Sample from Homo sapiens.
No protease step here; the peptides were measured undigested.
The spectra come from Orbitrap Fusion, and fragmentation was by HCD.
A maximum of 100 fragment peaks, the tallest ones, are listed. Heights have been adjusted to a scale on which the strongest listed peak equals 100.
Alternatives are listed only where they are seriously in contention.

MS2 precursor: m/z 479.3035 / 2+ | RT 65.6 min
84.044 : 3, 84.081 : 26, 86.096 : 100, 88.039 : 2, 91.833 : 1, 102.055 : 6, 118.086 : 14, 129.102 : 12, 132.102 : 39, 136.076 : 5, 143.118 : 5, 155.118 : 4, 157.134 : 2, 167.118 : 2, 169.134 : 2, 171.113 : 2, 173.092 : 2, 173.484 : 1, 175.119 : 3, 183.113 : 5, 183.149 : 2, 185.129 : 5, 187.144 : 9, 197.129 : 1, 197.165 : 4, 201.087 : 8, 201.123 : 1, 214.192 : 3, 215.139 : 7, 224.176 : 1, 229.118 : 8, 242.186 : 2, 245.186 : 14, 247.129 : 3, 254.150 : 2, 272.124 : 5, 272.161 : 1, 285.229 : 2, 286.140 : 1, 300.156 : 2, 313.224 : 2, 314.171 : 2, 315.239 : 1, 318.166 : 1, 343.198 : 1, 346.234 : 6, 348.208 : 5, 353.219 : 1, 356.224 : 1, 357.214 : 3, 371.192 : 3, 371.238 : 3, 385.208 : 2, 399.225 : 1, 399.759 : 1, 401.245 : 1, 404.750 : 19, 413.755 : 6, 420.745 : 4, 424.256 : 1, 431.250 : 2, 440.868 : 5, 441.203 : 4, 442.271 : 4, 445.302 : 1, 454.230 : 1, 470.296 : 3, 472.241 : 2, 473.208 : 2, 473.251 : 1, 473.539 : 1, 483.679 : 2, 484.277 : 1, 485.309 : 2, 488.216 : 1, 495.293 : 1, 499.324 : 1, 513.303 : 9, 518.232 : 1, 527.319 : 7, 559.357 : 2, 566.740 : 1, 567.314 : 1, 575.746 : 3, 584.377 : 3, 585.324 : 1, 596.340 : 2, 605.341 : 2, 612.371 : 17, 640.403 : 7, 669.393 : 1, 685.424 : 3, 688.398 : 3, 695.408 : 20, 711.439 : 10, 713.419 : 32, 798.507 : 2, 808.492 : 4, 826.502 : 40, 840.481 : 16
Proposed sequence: KIAEAVTLI (prob. 0.99)
Chemical formula: C44H80N10O13
Theoretical neutral mass: 956.5906 Da
Intensity explained: 73%
Organism: Homo sapiens
Residues whose order the peaks leave open: K1-I2
Labelled peaks:
mz,ion
86.096,imm(L/I)
826.502,b8
132.102,y1
713.419,b7
84.081,imm(K-NH3)
695.408,b7-H2O
404.750,b8-H2O^2
612.371,b6
245.186,y2
187.144,TL-CO internal
513.303,b5
201.087,AE internal
215.139,TL internal
102.055,imm(E)
346.234,y3
413.755,b8^2
272.124,AEA internal
185.129,IA internal
348.208,b7-H2O^2
183.113,VT-H2O internal
143.118,AV-CO internal
442.271,b4
808.492,b8-H2O
84.044,imm(E-H2O)
357.214,b7^2
470.296,prec-H2O^2
371.192,AEAV internal
214.192,a2
685.424,a7
584.377,a6
314.171,IAE internal
313.224,b3
254.150,AVT-H2O internal
485.309,a5
173.092,AE-CO internal
300.156,EAV internal
242.186,b2
285.229,a3
171.113,AV internal
157.134,IA-CO internal
798.507,a8
385.208,IAEA internal
224.176,b2-H2O
272.161,AVT internal
201.123,VT internal
197.129,TL-H2O internal
495.293,b5-H2O
424.256,b4-H2O
445.302,y4